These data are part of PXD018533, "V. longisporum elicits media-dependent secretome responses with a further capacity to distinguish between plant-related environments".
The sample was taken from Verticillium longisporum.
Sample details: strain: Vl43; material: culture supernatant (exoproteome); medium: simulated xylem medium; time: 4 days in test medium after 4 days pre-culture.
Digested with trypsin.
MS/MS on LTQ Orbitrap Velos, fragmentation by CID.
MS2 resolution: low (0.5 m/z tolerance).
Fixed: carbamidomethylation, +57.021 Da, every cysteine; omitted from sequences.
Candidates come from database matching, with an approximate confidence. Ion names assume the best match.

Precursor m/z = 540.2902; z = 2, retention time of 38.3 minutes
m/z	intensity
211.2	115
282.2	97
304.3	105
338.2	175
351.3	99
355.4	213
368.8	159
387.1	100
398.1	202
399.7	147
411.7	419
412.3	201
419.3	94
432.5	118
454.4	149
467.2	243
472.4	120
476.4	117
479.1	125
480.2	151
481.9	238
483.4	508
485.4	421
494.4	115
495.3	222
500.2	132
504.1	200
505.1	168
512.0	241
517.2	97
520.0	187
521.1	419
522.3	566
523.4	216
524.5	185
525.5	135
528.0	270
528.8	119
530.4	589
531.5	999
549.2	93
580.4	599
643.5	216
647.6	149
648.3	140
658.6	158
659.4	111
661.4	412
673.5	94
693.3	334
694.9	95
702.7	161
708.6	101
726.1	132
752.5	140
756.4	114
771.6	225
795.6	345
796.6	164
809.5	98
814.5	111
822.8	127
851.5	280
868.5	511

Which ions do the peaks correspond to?
338.2 (y2 +YR) | 467.2 (y3 +E) | 580.4 (y4 +L) | 693.3 (y5 +I) | 851.5 (y7 +GT) | 387.1 (b4) | 500.2 (b5 +I) | 211.2 (b2-H2O) | 531.5 (precursor-H2O 2+)

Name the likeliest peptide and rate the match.
1. LDGTILEYR | very strong, 99%

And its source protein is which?
Endonuclease/exonuclease/phosphatase domain-containing protein (BN1708_006169, A0A0G4MHU0), residues 87 to 95; number of other genes with the same peptide: 3.

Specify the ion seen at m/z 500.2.
For m/z 500.2, the assignment is b5: the first 5 residues (LDGTI), charge 1+.

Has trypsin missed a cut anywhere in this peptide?
None.